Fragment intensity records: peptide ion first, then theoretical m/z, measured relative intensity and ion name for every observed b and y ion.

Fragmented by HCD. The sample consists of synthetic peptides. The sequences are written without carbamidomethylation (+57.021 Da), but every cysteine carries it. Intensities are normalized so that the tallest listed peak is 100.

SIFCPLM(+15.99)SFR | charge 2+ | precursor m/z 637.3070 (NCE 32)
175.1190	4	y1
201.1234	34	b2
322.1874	1	y2
335.1731	1	y5++
348.1918	12	b3
383.6995	23	y6++
409.2194	5	y3
463.7148	15	y7++
537.2490	2	y8++
556.2548	5	y4
669.3389	5	y5
766.3916	100	y6
926.4222	25	y7
1073.4907	26	y8

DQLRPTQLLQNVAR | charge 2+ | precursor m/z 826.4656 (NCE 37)
175.1190	39	y1
244.0928	55	b2
246.1561	5	y2
345.2245	3	y3
357.1768	5	b3
420.2221	5	b7++
459.2674	6	y4
476.7642	12	b8++
513.2780	21	b4
533.3062	6	b9++
570.3302	6	y10++
587.3260	7	y5
597.3355	3	b10++
648.3807	7	y11++
654.3569	1	b11++
700.4100	9	y6
703.8912	1	b12++
704.9228	6	y12++
711.3784	2	b6
739.4097	1	b13++
768.9521	100	y13++
813.4941	12	y7
839.4370	13	b7
941.5527	8	y8
952.5211	19	b8
1042.6003	6	y9
1065.6051	18	b9
1139.6531	87	y10
1193.6637	8	b10
1307.7067	9	b11
1406.7750	3	b12
1477.8121	5	b13

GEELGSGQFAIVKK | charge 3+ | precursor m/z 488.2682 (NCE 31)
147.1128	40	y1
187.0713	86	b2
275.2078	23	y2
316.1139	33	b3
374.2762	14	y3
445.7766	15	y8++
487.3603	12	y4
489.2926	21	y9++
517.8033	100	y10++
558.3973	19	y5
574.3453	51	y11++
638.8666	28	y12++
705.4658	25	y6
890.5458	12	y8
977.5778	9	y9
1034.5994	21	y10

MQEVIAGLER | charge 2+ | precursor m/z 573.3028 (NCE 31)
175.1190	13	y1
260.1064	76	b2
304.1616	4	y2
329.6978	1	y6++
379.2320	1	y7++
389.1489	51	b3
417.2456	2	y3
474.2671	34	y4
488.2173	14	b4
507.7826	2	y9++
545.3042	62	y5
601.3014	1	b5
658.3882	72	y6
672.3385	1	b6
729.3600	1	b7
757.4567	44	y7
886.4993	100	y8
1014.5579	8	y9

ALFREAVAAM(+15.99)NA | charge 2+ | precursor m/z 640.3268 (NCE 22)
185.1284	11	b2
204.0979	49	y2
351.1333	43	y3
422.1704	31	y4
465.2638	23	b9++
488.2980	9	b4
493.2075	34	y5
538.7815	40	b10++
592.2759	11	y6
595.8030	37	b11++
604.8082	10	y11++
688.3777	22	b6
787.4461	100	b7
858.4832	56	b8
929.5203	72	b9
1076.5558	45	b10

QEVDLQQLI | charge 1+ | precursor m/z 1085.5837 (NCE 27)
357.1768	66	b3
585.2878	80	b5
713.3464	97	b6
841.4050	100	b7
954.4891	91	b8

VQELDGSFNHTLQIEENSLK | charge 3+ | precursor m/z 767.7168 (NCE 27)
147.1128	12	y1
228.1343	86	b2
260.1969	3	y2
357.1768	30	b3
470.2609	5	b4
585.2878	5	b5
590.3144	5	y5
656.3488	6	y11++
713.3702	4	y12++
719.3570	9	y6
735.3546	7	b13++
786.9045	6	y13++
830.4205	6	y14++
832.4411	11	y7
858.9312	33	y15++
916.4447	65	y16++
960.4996	8	y8
972.9867	49	y17++
1037.5081	100	y18++
1073.5837	7	y9
1101.5374	7	y19++
1174.6313	7	y10
1311.6903	5	y11

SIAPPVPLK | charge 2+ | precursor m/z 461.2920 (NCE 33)
147.1128	14	y1
201.1234	81	b2
260.1969	4	y2
272.1605	9	b3
277.1891	3	y5++
325.7154	46	y6++
357.2496	100	y3
361.2340	1	y7++
456.3181	4	y4
553.3708	56	y5
650.4236	100	y6
662.3872	1	b7
721.4607	59	y7

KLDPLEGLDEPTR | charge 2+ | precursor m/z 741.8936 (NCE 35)
175.1190	7	y1
242.1863	5	b2
276.1666	1	y2
357.2133	27	b3
373.2194	24	y3
502.2620	37	y4
563.7906	4	y10++
567.3501	1	b5
617.2889	6	y5
621.3041	1	y11++
696.3926	2	b6
730.3730	3	y6
787.3945	31	y7
916.4371	25	y8
981.5251	2	b9
1029.5211	12	y9
1110.5677	2	b10
1126.5739	100	y10
1241.6008	20	y11
1354.6849	9	y12

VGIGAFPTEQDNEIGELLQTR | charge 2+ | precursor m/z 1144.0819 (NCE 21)
175.1190	11	y1
276.1666	20	y2
327.2027	2	b4
398.2398	13	b5
404.2252	28	y3
517.3093	68	y4
545.3082	91	b6
630.3933	18	y5
642.3610	3	b7
743.4086	4	b8
759.4359	6	y6
816.4574	45	y7
871.9314	39	y15++
872.4512	53	b9
929.5414	16	y8
945.4656	53	y16++
980.9842	8	y17++
1000.5098	9	b10
1009.4949	33	y18++
1058.5841	5	y9
1066.0370	15	y19++
1094.5476	10	y20++
1115.5367	13	b11
1172.6270	12	y10
1229.5797	3	b12
1287.6539	12	y11
1358.6223	7	b13
1415.7125	17	y12
1471.7063	15	b14
1528.7278	3	b15
1544.7551	8	y13
1645.8027	5	y14
1657.7704	6	b16
1742.8556	100	y15
1770.8545	5	b17
1883.9385	6	b18